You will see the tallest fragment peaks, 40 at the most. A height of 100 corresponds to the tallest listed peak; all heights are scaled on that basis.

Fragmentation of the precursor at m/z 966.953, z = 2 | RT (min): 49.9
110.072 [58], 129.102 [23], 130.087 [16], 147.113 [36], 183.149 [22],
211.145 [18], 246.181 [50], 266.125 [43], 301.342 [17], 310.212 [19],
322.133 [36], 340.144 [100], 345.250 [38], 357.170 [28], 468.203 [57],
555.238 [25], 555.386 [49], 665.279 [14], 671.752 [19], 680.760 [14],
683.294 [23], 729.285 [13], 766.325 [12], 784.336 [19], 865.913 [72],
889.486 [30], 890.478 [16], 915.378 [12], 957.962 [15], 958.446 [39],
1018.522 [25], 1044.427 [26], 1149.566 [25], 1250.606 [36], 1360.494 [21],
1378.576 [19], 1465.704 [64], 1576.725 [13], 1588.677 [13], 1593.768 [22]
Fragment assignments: 147.113 y1 | 246.181 y2 | 345.250 y3 | 555.386 y5 | 889.486 y9 | 1018.522 y10 | 1149.566 y11 | 1250.606 y12 | 1465.704 y14 | 1593.768 y15 | 865.913 y16^2+ | 340.144 b3 | 468.203 b4 | 555.238 b5 | 683.294 b6 | 784.336 b7 | 915.378 b8 | 1044.427 b9 | 129.102 y1-H2O | 130.087 y1-NH3 | 1576.725 y15-NH3 | 322.133 b3-H2O | 665.279 b6-H2O | 766.325 b7-H2O | 680.760 b13-H2O^2+ | 729.285 b14-H2O^2+ | 958.446 precursor-NH3^2+ | 183.149 int. PI-CO | 211.145 int. PI | 266.125 int. HQ | 310.212 int. PIV | 110.072 imm. H
Rank 1: AMHQSQTMEGCSSPIVVK
Conf.: 99%
Modifications: none; Formula: C79H133N23O27S3; Explained intensity: 88%; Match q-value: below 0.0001; Precursor neutral mass: 1931.891 Da

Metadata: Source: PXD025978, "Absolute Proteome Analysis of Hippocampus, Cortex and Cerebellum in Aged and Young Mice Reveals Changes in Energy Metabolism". Material from Mus musculus was analysed. Conditions of this sample: strain: C57BL/10J; extract: SDS lysate, MED FASP LysC and trypsin digest. Digestion enzyme: trypsin. Recorded with HCD fragmentation (instrument: Q Exactive HF).